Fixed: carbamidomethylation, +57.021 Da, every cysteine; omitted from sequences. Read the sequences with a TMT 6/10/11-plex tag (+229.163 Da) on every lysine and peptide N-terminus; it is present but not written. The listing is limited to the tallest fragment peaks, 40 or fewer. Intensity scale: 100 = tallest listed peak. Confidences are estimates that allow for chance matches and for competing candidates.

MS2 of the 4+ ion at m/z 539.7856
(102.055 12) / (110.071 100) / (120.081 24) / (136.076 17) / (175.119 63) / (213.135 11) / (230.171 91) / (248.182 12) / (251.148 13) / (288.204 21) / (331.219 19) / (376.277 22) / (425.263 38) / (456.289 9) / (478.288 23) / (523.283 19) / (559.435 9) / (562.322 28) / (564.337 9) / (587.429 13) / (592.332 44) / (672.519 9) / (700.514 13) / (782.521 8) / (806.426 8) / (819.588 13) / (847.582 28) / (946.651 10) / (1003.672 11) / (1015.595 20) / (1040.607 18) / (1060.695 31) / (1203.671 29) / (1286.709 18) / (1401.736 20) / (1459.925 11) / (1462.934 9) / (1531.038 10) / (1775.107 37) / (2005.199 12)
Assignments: {"102.06": "Imm-E", "110.07": "Imm-H", "120.08": "Imm-F", "136.08": "Imm-Y", "230.17": "cleaved tag", "331.22": "b1+", "376.28": "y1+", "456.29": "y5++", "478.29": "b2+", "564.34": "a3+", "592.33": "b3+", "782.52": "y4+", "806.43": "b5+", "1040.61": "y6+", "1203.67": "y7+", "1286.71": "y8-CH4SO+", "1401.74": "y9-CH4SO+"}
Top hit: TFNVDM[Oxidation]YEEIHRK (near certain, 99%)
Modified residues: oxidation on M6
Calculated mass: 2155.1138 Da
Precursor mass error: -0.2 ppm
Intensity explained: 52%
Cleavages seen: 9 of 12
Protein match: COP9 signalosome complex subunit 1 (GPS1, Q13098)
Residues: 85-97
Protein's organism: Homo sapiens
Residues whose order the peaks leave open: V4-D5, I10-R12

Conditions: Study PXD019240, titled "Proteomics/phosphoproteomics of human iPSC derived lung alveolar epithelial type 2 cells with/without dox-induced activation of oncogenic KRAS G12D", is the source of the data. Source species: Homo sapiens. Experimental condition: strain: iPSC line with NKX2-1 GFP and SFTPC tdTomato reporters; material: iPSC-derived alveolar epithelial type 2 cells; genotype: doxycycline-inducible KRAS G12D in AAVS1; extract: whole proteome; tmt mix: doxycycline vs vehicle. The digest was prepared with trypsin. The instrument was Q Exactive HF-X. Multiply charged fragments may be listed at their singly charged m/z, since the data were charge-deconvoluted.